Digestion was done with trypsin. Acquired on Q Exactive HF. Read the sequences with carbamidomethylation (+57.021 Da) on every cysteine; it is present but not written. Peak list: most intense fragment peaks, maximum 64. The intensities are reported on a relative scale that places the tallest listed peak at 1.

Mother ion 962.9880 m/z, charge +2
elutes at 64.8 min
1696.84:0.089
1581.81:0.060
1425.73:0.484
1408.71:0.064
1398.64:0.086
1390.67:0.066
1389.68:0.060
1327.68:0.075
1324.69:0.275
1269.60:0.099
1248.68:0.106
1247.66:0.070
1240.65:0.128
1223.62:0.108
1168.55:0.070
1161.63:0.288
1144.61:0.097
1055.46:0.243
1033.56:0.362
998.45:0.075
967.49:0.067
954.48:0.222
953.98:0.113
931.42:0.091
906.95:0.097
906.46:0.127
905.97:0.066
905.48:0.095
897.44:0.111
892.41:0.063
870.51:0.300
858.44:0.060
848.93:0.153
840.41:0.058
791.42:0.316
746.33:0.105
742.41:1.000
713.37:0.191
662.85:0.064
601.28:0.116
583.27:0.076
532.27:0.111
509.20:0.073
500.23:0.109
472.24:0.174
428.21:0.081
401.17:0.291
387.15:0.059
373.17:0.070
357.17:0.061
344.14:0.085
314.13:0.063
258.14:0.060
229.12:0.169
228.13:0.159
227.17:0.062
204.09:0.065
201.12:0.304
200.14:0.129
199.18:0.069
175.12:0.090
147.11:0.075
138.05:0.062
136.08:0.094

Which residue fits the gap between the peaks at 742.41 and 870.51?
They sit 128.10 apart, and that matches lysine (K) (residue mass 128.09).

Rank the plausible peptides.
DIDGVTYQYKPIRDEL (prob. 0.99)

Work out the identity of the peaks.
742.41 y6; 1425.73 y11; 1033.56 y8; 791.42 y13++; 201.12 a2; 870.51 y7; 401.17 b4; 1161.63 y9; 1324.69 y10; 1055.46 b9; 954.48 prec-NH3++; 713.37 y11++; 472.24 a5; 229.12 b2; 848.93 y14++; 601.28 b6; 953.98 prec-H2O++; 532.27 y4; 897.44 b15++; 500.23 b5; 746.33 b7-H2O; 905.48 y15++; 136.08 immonium Y; 1696.84 y14; 344.14 b3; 583.27 b6-H2O; 373.17 a4; 1408.71 y11-NH3; 662.85 y10++; 892.41 b8; 258.14 int. GVT; 1581.81 y13; 840.41 y14-NH3++

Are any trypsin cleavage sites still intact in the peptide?
Uncut after R13; total 1.